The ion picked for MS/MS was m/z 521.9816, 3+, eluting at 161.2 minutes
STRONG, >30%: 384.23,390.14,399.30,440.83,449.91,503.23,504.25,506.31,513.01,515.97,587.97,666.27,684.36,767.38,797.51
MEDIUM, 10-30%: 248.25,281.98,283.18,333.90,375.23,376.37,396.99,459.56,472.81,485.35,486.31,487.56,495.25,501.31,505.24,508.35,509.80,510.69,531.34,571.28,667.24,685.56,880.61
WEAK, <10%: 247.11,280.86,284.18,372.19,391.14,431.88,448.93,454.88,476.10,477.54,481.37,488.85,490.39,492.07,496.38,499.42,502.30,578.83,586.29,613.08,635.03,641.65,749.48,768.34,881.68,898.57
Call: [+229.1629]-LDLLITYLNTR
Conf.: 99%
Could also be: none close
Formula: C69[13C]4H123N16[15N]O20
Mass error: -0.3 ppm
Backbone bonds with an ion: 6 of 10
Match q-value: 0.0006
Protein: Caspase-8 (CASP8, Q14790)
Position in protein: 72-82
Species: Homo sapiens
Residues whose order the peaks leave open: L1-L3, N9-R11
Fragment assignments:
m/z 390.14: y3
m/z 503.23: y4
m/z 666.27: y5
m/z 333.90: y5(2+)
m/z 767.38: y6
m/z 384.23: y6(2+)
m/z 440.83: y7(2+)
m/z 571.28: b3
m/z 684.36: b4
m/z 797.51: b5
m/z 399.30: b5(2+)
m/z 898.57: b6
m/z 449.91: b6(2+)
m/z 531.34: b7(2+)
m/z 587.97: b8(2+)
m/z 372.19: y3-H2O
m/z 375.23: y6-H2O(2+)
m/z 578.83: b8-H2O(2+)
m/z 515.97: parent-H2O(3+)
m/z 391.14: y3 13C
m/z 667.24: y5 13C
m/z 768.34: y6 13C

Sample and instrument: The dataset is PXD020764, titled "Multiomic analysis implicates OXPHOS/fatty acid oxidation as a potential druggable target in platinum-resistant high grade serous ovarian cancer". Source species: Homo sapiens. The digesting enzyme was trypsin. The fragmentation method was CID, and the measurements were made on Orbitrap Fusion. Fragment masses are of low resolution, good to about 0.5 m/z.